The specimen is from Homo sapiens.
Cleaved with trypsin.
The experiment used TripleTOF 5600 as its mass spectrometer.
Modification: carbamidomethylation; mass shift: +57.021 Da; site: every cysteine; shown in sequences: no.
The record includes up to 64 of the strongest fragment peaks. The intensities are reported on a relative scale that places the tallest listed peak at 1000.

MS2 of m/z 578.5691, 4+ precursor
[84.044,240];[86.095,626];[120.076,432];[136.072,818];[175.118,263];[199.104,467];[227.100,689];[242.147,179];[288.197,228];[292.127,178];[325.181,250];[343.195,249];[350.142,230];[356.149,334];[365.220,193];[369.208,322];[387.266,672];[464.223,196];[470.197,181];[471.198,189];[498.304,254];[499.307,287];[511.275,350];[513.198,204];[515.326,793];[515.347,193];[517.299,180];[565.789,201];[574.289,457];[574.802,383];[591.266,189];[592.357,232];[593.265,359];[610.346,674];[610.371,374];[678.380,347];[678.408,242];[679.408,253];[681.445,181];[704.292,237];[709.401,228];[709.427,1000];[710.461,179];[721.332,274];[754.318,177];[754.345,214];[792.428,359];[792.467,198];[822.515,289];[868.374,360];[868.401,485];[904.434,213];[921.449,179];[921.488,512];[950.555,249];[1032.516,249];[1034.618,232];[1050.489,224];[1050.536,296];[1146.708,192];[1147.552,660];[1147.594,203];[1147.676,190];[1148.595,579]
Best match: VPATLQVLQTLPEENYQVLR
ID confidence: 0.99
Chemical formula: C104H171N27O32; Precursor error: -4.8 ppm; Cleavages seen: 14 of 19; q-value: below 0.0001; Observed mass: 2310.247 Da; Order not shown by the fragments: V1-T4, L5-Q6, T10-L11
Interpreted peaks: Imm-E-H2O = 84.044, Imm-L/I = 86.095, Imm-Y = 136.072, y1 = 175.118, y2 = 288.197, int(TLQ) = 343.195, b4 = 369.208, y3 = 387.266, y4-NH3 = 498.304, y4 = 515.326, y9-NH3^2+ = 565.789, y9^2+ = 574.289, b6-H2O = 592.357, b6 = 610.346, y5 = 678.380, b7 = 709.427, y6 = 792.428, b8 = 822.515, y7-NH3 = 904.434, y7 = 921.488, b9 = 950.555, y8-H2O = 1032.516, y8 = 1050.536, b11-H2O = 1146.708, y9 = 1147.594, b11-NH3 = 1147.676